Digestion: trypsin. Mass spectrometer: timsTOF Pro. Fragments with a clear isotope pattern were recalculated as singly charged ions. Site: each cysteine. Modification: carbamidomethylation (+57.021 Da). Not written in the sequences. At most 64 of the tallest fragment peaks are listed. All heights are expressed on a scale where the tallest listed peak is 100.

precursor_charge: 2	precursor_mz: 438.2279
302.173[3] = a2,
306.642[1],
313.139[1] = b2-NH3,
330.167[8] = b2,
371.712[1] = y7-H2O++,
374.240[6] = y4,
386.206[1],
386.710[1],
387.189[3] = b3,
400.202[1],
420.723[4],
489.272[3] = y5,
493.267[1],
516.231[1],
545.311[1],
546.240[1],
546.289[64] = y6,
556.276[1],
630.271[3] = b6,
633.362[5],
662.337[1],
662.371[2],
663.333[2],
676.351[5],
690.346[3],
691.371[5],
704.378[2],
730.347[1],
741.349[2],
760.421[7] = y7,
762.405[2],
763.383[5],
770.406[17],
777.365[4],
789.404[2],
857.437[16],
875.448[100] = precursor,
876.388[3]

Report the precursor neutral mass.
It is 874.441 Da, since (m/z − 1.00728) × 2 gives that value.

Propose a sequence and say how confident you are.
DK[+86.0368]GDAGVK
Confidence: 90%

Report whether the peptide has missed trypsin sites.
No missed cleavages.

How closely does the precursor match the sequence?
The mass error is +1.9 ppm, as the calculated m/z is 438.2271.